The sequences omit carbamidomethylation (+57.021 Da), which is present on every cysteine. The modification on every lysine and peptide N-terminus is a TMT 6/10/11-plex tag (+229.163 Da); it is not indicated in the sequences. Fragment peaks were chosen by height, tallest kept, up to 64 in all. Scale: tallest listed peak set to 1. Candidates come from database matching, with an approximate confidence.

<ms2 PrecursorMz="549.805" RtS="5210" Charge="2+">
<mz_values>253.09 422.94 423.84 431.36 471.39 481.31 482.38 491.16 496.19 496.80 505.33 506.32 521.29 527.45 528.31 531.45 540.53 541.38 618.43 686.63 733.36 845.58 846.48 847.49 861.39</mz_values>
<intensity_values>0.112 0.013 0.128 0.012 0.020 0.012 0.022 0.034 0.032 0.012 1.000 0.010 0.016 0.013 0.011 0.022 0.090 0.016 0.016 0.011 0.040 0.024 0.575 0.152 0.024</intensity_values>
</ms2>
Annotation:
  253.09 y2 +YA
  733.36 b4
  846.48 b5 +L
  540.53 precursor-H2O++
  847.49 b5 M+1
Candidate: QIFDLYA [0.98]
Molecular formula: C50[13C]4H80N9[15N]O14 | Calculated mass: 1097.5960 Da | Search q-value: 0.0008 | Observed mass: 1097.595 Da | Termini: one end was not made by the enzyme | Residues whose order the peaks leave open: Q1-D4, Y6-A7

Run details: In terms of species, the sample is from Synechococcus elongatus PCC 7942 = FACHB-805. Conditions of this sample: strain: PCC 7942; time: dawn; extract: soluble supernatant fraction. Cleavage enzyme: trypsin. How were the spectra acquired? On Orbitrap Fusion Lumos, using CID. MS2 resolution: low (0.5 m/z tolerance).